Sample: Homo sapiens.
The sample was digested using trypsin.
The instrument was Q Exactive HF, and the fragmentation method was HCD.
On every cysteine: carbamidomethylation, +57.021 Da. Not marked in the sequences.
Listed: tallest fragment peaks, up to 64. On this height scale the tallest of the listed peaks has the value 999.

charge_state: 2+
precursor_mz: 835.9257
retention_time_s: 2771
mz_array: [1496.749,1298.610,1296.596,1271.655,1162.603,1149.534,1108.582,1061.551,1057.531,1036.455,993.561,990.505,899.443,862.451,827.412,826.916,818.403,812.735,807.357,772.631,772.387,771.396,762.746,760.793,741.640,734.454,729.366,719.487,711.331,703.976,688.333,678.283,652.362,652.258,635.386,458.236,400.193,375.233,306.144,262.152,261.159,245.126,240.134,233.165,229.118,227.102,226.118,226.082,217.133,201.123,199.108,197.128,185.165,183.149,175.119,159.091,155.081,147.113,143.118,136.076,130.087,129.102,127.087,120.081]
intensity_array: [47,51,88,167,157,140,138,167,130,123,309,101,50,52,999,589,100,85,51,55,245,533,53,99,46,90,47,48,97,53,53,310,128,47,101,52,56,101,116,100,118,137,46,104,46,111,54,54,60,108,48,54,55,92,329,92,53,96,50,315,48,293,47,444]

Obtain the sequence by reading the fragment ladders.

The precursor sits at m/z 835.9257 with charge 2+, so the neutral mass is 1669.837 Da.

The y ladder begins at 19.018 (water plus a proton) and is read from the C-terminus:
y1 175.119: +156.101 = R
y2 262.152: +87.033 = S
y3 375.233: +113.081 = L/I
y5 635.386: +260.153 = a mass that would fit F + L/I
y6 734.454: +99.068 = V
y8 993.561: +259.107 = a mass that would fit C(+57.02) + V, or M + Q
y9 1108.582: +115.021 = D
y10 1271.655: +163.073 = Y
Taking the last y ion from MH+ leaves 399.19 = an unread stretch

Stepping through the b ions from the N-terminus, beginning from a proton (1.007):
b(n) 400.193: +399.186 = an unread stretch
b(n) 678.283: +278.090 = a mass that would fit D + Y, or F + M, or M + M(+15.99)
b(n) 1036.455: +358.172 = an unread stretch
b(n) 1149.534: +113.079 = L/I
b(n) 1296.596: +147.062 = F
Spacing between the final b ion and MH+ minus water: 356.24 = an unread stretch

Partial sequence: <399.186>YD<259.107>VLFLSR. I and L are not distinguished.

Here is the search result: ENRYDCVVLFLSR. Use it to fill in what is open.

399.186 Da is ENR, whose residues add up to 399.187.
259.107 Da is C(+57.02)V, whose residues add up to 259.099.
The peptide's calculated mass is 1669.825 Da.

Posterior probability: 90%
Ion assignments: 175.119: y_1; 262.152: y_2; 375.233: y_3; 635.386: y_5; 734.454: y_6; 993.561: y_8; 1108.582: y_9; 1271.655: y_10; 771.396: y_12^2+; 400.193: b_3; 678.283: b_5; 1036.455: b_8; 1149.534: b_9; 1296.596: b_10; 245.126: y_2-NH3; 226.082: b_2-H2O; 826.916: parent-H2O^2+; 827.412: parent-NH3^2+; 201.123: internal-LS; 233.165: internal-LF-CO; 261.159: internal-LF; 120.081: Imm-F; 136.076: Imm-Y